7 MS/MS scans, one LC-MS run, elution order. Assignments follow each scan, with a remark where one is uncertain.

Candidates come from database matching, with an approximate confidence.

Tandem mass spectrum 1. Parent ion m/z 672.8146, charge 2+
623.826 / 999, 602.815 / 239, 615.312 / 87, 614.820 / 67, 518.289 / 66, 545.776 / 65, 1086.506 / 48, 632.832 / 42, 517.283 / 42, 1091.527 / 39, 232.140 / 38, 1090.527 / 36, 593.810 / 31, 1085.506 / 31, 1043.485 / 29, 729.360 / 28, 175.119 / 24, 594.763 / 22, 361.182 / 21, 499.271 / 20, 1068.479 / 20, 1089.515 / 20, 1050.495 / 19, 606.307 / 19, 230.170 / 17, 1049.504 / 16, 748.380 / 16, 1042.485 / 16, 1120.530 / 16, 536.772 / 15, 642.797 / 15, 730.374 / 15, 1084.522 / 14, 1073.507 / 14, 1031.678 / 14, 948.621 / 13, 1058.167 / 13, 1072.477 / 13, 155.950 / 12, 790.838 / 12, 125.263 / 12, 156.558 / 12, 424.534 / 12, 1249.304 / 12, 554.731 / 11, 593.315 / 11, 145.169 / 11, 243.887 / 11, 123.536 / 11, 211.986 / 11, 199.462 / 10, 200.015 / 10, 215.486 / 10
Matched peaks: 175.12 y(1)+ | 232.14 y(2)+ | 361.18 y(3)+ | 517.28 y(4)+ | 729.36 y(6)+ | 499.27 y(4)-H2O+ | 518.29 b(3)-H3PO4+ | 730.37 b(5)-H3PO4+ | 536.77 b(8)-H3PO4++ | 623.83 p-H3PO4++
Match: [TMTpro]-SGS[Phospho]PDREGR
Confidence: likely, 70%
Other candidates: [TMTpro]-S[Phospho]GSPDREGR (unlikely, 30%)
Same sequence; the site is what is uncertain.
Protein match: Rho guanine nucleotide exchange factor 37 (ARHGEF37, A1IGU5) | Organism: Homo sapiens

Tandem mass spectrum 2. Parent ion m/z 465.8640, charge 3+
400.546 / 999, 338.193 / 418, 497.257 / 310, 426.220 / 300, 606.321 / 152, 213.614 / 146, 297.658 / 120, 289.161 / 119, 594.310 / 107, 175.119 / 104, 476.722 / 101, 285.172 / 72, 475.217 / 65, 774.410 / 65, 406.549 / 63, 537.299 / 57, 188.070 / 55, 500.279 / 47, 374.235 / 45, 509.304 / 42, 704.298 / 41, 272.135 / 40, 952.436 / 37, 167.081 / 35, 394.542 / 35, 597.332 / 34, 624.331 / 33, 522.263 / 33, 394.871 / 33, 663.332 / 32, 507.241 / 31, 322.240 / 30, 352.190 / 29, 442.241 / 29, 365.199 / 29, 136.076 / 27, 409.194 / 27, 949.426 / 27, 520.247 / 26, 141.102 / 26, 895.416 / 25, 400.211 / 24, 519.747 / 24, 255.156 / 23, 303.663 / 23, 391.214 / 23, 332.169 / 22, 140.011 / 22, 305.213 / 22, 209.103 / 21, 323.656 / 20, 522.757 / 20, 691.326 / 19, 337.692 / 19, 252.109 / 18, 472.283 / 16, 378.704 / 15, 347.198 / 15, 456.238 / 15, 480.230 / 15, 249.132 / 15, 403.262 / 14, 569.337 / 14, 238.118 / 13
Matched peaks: 175.12 y(1)+ | 289.16 y(2)+ | 426.22 y(3)+ | 213.61 y(3)++ | 497.26 y(4)+ | 249.13 y(4)++ | 594.31 y(5)+ | 297.66 y(5)++ | 272.14 y(2)-NH3+ | 409.19 y(3)-NH3+ | 480.23 y(4)-NH3+ | 663.33 y(6)-H3PO4+ | 332.17 y(6)-H3PO4++ | 537.30 b(2)-H3PO4+ | 704.30 b(3)-H3PO4+ | 136.08 Y immonium | 305.21 tag ion
Match: [TMTpro]-S[Phospho]YS[Phospho]PAHNR
Confidence: confident, 98%
Other candidates: none close
Mass error: -0.3 ppm | Bonds covered: 5 of 7 | Protein match: Thyroid hormone receptor-associated protein 3 (THRAP3, Q9Y2W1) | Organism: Homo sapiens | Residues whose order the peaks leave open: S1-S3

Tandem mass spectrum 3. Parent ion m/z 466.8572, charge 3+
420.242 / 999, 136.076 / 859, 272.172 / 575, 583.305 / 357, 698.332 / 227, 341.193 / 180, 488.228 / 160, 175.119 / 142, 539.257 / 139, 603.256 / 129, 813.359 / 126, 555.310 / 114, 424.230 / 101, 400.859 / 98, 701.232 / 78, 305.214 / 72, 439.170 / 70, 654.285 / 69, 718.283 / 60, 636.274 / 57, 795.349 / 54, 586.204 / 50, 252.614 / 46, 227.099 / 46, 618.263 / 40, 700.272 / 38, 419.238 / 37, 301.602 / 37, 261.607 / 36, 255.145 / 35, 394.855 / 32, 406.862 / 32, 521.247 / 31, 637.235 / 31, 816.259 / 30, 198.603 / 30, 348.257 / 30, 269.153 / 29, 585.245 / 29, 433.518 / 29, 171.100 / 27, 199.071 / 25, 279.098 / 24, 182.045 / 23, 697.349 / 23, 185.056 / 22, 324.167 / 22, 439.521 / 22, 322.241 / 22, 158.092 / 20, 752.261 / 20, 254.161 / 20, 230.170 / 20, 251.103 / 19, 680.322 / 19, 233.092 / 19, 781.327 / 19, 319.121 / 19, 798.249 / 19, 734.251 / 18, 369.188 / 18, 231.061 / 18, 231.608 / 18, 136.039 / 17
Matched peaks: 175.12 y(1)+ | 272.17 y(2)+ | 439.17 y(3)+ | 586.20 y(4)+ | 701.23 y(5)+ | 816.26 y(6)+ | 420.24 b(1)+ | 583.31 b(2)+ | 698.33 b(3)+ | 813.36 b(4)+ | 158.09 y(1)-NH3+ | 254.16 y(2)-H2O+ | 255.15 y(2)-NH3+ | 341.19 y(3)-H3PO4+ | 171.10 y(3)-H3PO4++ | 488.23 y(4)-H3PO4+ | 603.26 y(5)-H3PO4+ | 637.24 y(5)-CH4SO+ | 718.28 y(6)-H3PO4+ | 752.26 y(6)-CH4SO+ | 798.25 y(6)-H2O+ | 680.32 b(3)-H2O+ | 795.35 b(4)-H2O+ | 555.31 a(2)+ | 231.06 internal DD | 251.10 internal YD-CO | 279.10 internal YD | 136.08 Y immonium | 305.21 tag ion
Match: [TMTpro]-DYDDM[Oxidation]S[Phospho]PR
Confidence: confident, 99%
Other candidates: none close
Mass error: +0.2 ppm | Bonds covered: 7 of 7 | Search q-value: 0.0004 | Protein match: Heterogeneous nuclear ribonucleoprotein K (HNRNPK, P61978) | Organism: Homo sapiens | Residues whose order the peaks leave open: none

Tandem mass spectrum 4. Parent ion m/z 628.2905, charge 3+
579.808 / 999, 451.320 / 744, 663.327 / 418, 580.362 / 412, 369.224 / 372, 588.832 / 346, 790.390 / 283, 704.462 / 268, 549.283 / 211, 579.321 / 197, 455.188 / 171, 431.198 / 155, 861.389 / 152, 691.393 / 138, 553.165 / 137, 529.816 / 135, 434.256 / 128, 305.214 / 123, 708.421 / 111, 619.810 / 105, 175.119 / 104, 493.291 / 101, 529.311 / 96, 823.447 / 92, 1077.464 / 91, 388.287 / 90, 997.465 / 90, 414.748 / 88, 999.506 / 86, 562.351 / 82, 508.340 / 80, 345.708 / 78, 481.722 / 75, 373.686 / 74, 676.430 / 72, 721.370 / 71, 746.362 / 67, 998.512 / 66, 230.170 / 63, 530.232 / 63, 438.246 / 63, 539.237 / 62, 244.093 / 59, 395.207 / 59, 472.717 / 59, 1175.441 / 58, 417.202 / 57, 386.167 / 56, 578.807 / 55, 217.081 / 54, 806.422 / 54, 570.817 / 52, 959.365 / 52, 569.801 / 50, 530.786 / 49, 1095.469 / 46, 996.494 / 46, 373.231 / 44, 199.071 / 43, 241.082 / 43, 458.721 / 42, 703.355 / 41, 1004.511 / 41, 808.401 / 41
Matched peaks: 451.32 y(1)+ | 580.36 y(2)+ | 708.42 y(3)+ | 823.45 y(4)+ | 434.26 b(1)+ | 549.28 b(2)+ | 663.33 b(3)+ | 959.37 b(5)+ | 1175.44 b(7)+ | 562.35 y(2)-H2O+ | 691.39 y(3)-NH3+ | 345.71 y(3)-H2O++ | 806.42 y(4)-NH3+ | 746.36 b(4)-H3PO4+ | 861.39 b(5)-H3PO4+ | 1077.46 b(7)-H3PO4+ | 305.21 tag ion
Match: [TMTpro]-EDNT[Phospho]DTDQEK[TMTpro]
Confidence: confident, 99%
Other candidates: none close
Mass error: +0.3 ppm | Bonds covered: 8 of 9 | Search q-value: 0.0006 | Protein match: Kinesin-like protein KIF21A (KIF21A, Q7Z4S6) | Organism: Homo sapiens | Residues whose order the peaks leave open: T4-D5

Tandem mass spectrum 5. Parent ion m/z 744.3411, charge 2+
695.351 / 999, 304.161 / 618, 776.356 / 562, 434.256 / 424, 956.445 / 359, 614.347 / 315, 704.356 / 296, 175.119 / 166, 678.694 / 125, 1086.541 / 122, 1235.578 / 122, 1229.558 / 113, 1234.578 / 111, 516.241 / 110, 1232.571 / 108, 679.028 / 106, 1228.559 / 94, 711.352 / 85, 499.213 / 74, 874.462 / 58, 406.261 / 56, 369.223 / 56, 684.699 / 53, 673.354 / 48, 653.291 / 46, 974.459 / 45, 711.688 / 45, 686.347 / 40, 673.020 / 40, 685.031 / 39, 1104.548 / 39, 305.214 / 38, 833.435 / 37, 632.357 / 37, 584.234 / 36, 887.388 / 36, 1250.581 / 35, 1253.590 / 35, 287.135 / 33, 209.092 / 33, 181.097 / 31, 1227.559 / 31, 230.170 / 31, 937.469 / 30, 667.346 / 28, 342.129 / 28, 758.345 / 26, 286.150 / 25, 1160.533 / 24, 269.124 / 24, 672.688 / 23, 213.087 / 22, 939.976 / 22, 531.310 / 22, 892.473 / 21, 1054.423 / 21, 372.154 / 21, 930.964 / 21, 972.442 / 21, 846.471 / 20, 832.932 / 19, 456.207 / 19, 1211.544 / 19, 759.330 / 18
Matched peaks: 175.12 y(1)+ | 304.16 y(2)+ | 516.24 y(4)+ | 776.36 y(6)+ | 1054.42 y(8)+ | 434.26 b(1)+ | 531.31 b(2)+ | 972.44 b(5)+ | 286.15 y(2)-H2O+ | 287.14 y(2)-NH3+ | 499.21 y(4)-NH3+ | 758.35 y(6)-H2O+ | 759.33 y(6)-NH3+ | 956.45 y(8)-H3PO4+ | 614.35 b(3)-H3PO4+ | 874.46 b(5)-H3PO4+ | 1086.54 b(7)-H3PO4+ | 406.26 a(1)+ | 695.35 p-H3PO4++ | 213.09 internal PD | 342.13 internal PDE | 305.21 tag ion
Match: [TMTpro]-EPT[Phospho]PYPDER
Confidence: confident, 99%
Other candidates: none close
Mass error: +0.7 ppm | Bonds covered: 6 of 8 | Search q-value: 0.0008 | Protein match: Microtubule-associated protein 1A (MAP1A, P78559) | Organism: Homo sapiens | Residues whose order the peaks leave open: P4-Y5, P6-D7

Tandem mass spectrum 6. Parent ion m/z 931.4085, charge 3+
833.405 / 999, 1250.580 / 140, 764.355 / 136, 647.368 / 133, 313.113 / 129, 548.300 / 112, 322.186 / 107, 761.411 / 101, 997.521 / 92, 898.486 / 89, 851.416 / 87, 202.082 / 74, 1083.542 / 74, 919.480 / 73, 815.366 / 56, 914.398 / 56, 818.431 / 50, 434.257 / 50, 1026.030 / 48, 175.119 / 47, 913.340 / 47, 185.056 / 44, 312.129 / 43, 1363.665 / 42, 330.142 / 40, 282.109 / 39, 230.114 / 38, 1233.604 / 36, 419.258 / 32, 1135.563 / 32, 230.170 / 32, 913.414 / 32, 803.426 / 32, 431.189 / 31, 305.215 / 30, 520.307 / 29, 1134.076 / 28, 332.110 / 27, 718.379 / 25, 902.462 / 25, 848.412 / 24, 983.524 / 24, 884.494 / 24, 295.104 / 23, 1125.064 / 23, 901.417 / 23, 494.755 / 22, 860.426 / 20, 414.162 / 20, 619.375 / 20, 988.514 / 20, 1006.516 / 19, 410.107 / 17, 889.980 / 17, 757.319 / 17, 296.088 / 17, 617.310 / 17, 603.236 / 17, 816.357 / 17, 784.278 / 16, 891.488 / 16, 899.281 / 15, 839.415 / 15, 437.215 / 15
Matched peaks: 419.26 b(1)+ | 548.30 b(2)+ | 647.37 b(3)+ | 761.41 b(4)+ | 818.43 b(5)+ | 919.48 b(6)+ | 1006.52 b(7)+ | 1135.56 b(8)+ | 1250.58 b(9)+ | 1363.67 b(10)+ | 898.49 b(11)++ | 202.08 y(2)-H3PO4+ | 330.14 y(3)-H3PO4+ | 410.11 y(3)-H2O+ | 431.19 y(4)-H3PO4+ | 603.24 y(6)-H3PO4+ | 899.28 y(8)-H3PO4+ | 889.98 b(11)-NH3++ | 997.52 b(13)-H3PO4++ | 1026.03 b(14)-H3PO4++ | 1083.54 b(15)-H3PO4++ | 1134.08 b(16)-H3PO4++ | 520.31 a(2)+ | 619.38 a(3)+ | 891.49 a(6)+ | 332.11 internal SED | 305.22 tag ion
Match: [TMTpro]-NEVNGTSEDIK[TMTpro]S[Phospho]EGDTQS[Phospho]N
Confidence: probable, 95%
Other candidates: none close
Mass error: -1.7 ppm | Bonds covered: 11 of 18 | Protein match: Luc7-like protein 3 (LUC7L3, O95232) | Organism: Homo sapiens | Residues whose order the peaks leave open: S12-N19

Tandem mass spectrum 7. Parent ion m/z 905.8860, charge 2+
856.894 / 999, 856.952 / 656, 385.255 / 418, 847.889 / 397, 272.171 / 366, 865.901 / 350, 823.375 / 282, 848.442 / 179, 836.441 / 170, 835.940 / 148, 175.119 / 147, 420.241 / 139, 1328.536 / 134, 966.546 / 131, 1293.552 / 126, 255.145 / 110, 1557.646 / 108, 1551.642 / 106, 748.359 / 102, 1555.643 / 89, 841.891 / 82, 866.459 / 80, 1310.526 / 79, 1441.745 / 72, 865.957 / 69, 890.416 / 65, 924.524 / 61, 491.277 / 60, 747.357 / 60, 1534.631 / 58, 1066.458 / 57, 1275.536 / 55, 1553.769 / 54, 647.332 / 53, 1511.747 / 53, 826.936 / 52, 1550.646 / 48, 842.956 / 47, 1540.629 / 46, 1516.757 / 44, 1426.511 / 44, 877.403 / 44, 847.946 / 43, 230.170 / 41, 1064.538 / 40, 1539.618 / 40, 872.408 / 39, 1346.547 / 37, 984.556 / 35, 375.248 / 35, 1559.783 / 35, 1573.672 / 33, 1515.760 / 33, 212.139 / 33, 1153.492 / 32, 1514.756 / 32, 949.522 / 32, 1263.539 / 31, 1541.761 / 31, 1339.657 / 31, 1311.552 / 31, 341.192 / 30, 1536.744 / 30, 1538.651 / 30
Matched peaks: 175.12 y(1)+ | 272.17 y(2)+ | 385.26 y(3)+ | 823.38 y(6)+ | 1066.46 y(8)+ | 1153.49 y(9)+ | 420.24 b(1)+ | 491.28 b(2)+ | 1426.51 b(9)+ | 255.15 y(2)-NH3+ | 1293.55 y(11)-H3PO4+ | 647.33 b(4)-H3PO4+ | 890.42 b(6)-H3PO4+ | 1328.54 b(9)-H3PO4+ | 856.89 p-H3PO4++
Match: [TMTpro]-DAS[Phospho]SQDC[Carbamidomethyl]YDIPR
Confidence: probable, 90%
Other candidates: [TMTpro]-DASS[Phospho]QDC[Carbamidomethyl]YDIPR (unlikely, 10%)
Same sequence; the site is what is uncertain.
Mass error: +0.5 ppm | Bonds covered: 8 of 11 | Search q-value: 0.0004 | Protein match: GRB2-associated-binding protein 1 (GAB1, Q13480) | Organism: Homo sapiens | Residues whose order the peaks leave open: Q5-D6, C7-D9

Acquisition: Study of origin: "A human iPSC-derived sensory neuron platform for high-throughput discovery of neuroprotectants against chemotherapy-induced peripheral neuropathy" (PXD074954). The biological material was derived from Homo sapiens. The study builds a human iPSC-derived sensory neuron model of paclitaxel-induced axon degeneration and screens kinase inhibitors for neuroprotection, identifying STE20 kinases (MAP4K4, MINK1, TNIK) as targets. This dataset holds the 24 high-pH reversed-phase fractions of one TMTpro 18plex phosphoproteome multiplex, in which the compared conditions are mixed within each run. Experimental condition: run type: fraction series; extract: Fe-NTA phosphopeptide enrichment; fraction: 17. Proteins were subjected to digestion with trypsin. Spectra were recorded on Orbitrap Ascend using HCD fragmentation.